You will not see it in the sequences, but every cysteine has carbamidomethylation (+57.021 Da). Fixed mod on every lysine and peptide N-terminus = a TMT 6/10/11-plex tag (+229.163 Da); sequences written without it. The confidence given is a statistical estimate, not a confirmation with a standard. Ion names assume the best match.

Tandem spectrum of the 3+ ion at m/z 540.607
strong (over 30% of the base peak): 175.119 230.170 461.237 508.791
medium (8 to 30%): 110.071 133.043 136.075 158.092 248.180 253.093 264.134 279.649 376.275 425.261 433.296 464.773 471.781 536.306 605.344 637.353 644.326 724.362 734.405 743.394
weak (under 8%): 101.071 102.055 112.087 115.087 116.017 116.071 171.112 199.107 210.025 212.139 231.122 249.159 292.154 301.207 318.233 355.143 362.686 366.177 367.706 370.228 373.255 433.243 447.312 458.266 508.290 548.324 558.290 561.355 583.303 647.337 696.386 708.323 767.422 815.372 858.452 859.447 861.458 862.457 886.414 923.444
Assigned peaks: [(376.275, "y1 +K"), (536.306, "y2 +C"), (637.353, "y3 +T"), (734.405, "y4 +P"), (367.706, "y4²⁺"), (301.207, "b1 +A"), (461.237, "b2 +C"), (558.290, "b3 +P"), (815.372, "b5 +PC"), (886.414, "b6 +A"), (433.243, "a2"), (355.143, "int(CPP)"), (133.043, "immonium C(cam)"), (230.170, "tag ion")]
Putative peptide: ACPPCAPTCK, probability 99%
Chemical formula: C62[13C]8H116N16[15N]2O19S3
Monoisotopic mass: 1618.8035 Da
Explained intensity: 33%
Bonds covered: 8 of 9
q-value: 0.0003
Organism: Mus musculus
Measured neutral mass: 1618.799 Da
Residues the ladder does not order: P4-C5

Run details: The analysed material came from Mus musculus. Sample details: material: primary lung fibroblasts; tmt channels: control, hypoosmotic, hyperosmotic, low temperature, high temperature (duplicates) mixed in one run. For digestion, trypsin was used. Instrument: Q Exactive; fragmentation: HCD.